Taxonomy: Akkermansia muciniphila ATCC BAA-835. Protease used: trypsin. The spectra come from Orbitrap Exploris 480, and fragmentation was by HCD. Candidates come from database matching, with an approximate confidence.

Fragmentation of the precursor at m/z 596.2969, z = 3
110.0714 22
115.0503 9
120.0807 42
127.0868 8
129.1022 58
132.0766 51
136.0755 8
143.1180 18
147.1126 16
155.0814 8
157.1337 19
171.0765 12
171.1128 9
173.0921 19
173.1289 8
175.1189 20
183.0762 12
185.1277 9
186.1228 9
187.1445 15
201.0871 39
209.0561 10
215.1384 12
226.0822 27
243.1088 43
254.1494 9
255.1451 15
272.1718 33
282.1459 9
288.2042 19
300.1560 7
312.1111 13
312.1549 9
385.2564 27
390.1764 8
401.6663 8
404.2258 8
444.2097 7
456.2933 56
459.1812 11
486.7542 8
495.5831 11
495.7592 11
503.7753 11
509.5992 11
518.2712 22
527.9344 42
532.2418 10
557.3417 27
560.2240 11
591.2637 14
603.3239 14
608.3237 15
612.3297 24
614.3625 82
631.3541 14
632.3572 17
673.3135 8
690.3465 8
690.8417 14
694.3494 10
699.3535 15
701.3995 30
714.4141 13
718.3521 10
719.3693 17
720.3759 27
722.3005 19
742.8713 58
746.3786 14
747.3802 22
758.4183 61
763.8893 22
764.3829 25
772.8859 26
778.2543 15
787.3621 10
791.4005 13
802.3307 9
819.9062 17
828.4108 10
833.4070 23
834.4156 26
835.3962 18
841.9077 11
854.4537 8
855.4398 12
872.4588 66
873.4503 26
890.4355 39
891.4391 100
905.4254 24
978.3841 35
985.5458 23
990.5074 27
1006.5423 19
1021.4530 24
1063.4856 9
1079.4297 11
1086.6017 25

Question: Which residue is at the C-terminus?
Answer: Arginine, written R.

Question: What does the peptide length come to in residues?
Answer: The peptide is 16 residues long.

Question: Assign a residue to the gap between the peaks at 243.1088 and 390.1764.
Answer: Spacing 147.0676 -> phenylalanine (F), residue mass 147.0684.

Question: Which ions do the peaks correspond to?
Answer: imm. H (110.0714), imm. F (120.0807), y1 (175.1189), b2-NH3 (226.0822), b2 (243.1088), y2-NH3 (255.1451), y2 (272.1718), y3 (385.2564), b3 (390.1764), b6++ (401.6663), y4 (456.2933), int. FC(pam)H (459.1812), y5 (557.3417), y12-H2O++ (603.3239), y12++ (612.3297), y6 (614.3625), y13-H2O++ (690.3465), y13-NH3++ (690.8417), y13++ (699.3535), y7 (701.3995), y8 (758.4183), y14++ (772.8859), b6 (802.3307), y9-H2O (854.4537), y9-NH3 (855.4398), y9 (872.4588), y10 (985.5458)

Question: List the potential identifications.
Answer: NQFC(pam)HTLNGSGTALPR - fairly high

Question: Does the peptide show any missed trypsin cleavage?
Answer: Zero missed sites.

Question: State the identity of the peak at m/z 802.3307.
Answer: The ion b6 accounts for m/z 802.3307: the first 6 residues (NQFCHT), charge 1+.